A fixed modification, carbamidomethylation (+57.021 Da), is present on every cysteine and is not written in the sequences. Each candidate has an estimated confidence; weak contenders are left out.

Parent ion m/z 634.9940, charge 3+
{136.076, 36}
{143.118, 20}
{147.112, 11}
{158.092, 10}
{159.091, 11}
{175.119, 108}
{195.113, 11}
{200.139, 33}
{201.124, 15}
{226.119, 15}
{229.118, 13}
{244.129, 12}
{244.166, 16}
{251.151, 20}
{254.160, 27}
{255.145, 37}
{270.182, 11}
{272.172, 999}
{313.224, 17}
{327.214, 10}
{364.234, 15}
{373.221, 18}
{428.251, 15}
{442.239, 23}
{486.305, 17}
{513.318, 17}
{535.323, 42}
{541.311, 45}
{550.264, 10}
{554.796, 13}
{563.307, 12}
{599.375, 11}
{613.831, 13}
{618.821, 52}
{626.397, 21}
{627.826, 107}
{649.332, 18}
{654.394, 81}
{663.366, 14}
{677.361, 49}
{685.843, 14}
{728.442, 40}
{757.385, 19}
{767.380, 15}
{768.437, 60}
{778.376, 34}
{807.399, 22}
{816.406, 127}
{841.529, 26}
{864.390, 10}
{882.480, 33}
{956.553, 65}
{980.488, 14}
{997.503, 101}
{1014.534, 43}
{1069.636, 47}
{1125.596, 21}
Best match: AVRDVLNNDKEVYDPR (confidence 0.99)
PTMs: none
Molecular formula: C81H131N25O28
Theoretical neutral mass: 1901.9595 Da
Precursor error: +0.3 ppm
Explained intensity: 79%
Cleavages seen: 12 of 15
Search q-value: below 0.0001
Fragment ions:
ion	m/z
y2+	272.172
b14++	816.406
y1+	175.119
b11++	627.826
b9+	997.503
b6+	654.394
b7+	768.437
b11-H2O++	618.821
b12++	677.361
b5+	541.311
y2-NH3+	255.145
Y immonium	136.076
y6+	778.376
b8+	882.480
y2-H2O+	254.160
b4+	442.239
b14-H2O++	807.399
b10+	1125.596
a6+	626.397
a2+	143.118
y5+	649.332
a5+	513.318
internal EV-CO	201.124
b9-NH3+	980.488
internal EV	229.118
b10-NH3++	554.796
internal DK	244.129
b10++	563.307
b3+	327.214
y1-NH3+	158.092
y4+	550.264

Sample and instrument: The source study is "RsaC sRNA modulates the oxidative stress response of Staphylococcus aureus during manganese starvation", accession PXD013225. The sample was obtained from Staphylococcus aureus. Protease: trypsin.